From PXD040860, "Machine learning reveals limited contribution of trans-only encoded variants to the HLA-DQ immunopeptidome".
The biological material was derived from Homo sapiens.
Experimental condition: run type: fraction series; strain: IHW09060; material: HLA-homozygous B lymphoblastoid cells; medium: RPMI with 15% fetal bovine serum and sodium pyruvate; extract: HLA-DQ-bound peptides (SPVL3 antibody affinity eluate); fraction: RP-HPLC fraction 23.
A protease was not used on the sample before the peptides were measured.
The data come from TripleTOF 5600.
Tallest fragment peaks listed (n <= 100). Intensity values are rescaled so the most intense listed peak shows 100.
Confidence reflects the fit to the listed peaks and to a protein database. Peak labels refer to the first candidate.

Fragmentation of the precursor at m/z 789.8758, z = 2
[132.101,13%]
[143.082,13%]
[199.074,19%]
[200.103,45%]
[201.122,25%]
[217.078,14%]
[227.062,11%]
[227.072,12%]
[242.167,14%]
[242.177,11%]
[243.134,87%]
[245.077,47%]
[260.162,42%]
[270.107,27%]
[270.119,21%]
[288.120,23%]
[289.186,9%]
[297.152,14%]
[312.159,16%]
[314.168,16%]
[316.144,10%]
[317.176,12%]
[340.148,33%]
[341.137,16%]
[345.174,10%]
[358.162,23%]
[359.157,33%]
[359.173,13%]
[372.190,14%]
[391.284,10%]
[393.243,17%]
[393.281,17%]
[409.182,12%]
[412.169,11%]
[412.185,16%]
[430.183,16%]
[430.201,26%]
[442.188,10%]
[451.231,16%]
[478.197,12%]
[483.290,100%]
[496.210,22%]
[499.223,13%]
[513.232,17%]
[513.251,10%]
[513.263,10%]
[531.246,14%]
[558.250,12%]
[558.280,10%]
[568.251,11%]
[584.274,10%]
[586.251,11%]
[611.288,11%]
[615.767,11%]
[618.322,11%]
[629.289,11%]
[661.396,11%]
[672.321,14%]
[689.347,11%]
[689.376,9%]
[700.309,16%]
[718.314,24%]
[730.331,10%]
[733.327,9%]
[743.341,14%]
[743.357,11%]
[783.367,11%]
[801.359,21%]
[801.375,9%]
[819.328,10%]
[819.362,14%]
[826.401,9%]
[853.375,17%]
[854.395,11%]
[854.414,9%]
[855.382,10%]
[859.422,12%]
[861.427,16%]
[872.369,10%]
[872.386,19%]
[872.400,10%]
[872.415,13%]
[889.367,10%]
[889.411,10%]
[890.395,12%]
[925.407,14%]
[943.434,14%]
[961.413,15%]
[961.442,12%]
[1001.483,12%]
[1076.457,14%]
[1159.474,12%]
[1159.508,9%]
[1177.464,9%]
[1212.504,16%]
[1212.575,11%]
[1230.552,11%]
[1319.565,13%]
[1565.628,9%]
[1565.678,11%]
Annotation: y1+ +L at 132.10, y2+ +Q at 260.16, y3+ +G at 317.18, y7+ at 689.35, y9+ +EA at 889.41, b8+ at 819.33, b9+ +A at 890.40, b11+ +DA at 1076.46, b14+ +VSG at 1319.57, y2-NH3+ at 243.13, y7-NH3+ at 672.32, y8-NH3+ at 743.36, y9-NH3+ at 872.40, b9-H2O+ at 872.37
What it could be:
1. EGSLSDTEADAVSGQL | 0.90
Calculated mass: 1577.7057 Da
Matched intensity: 16%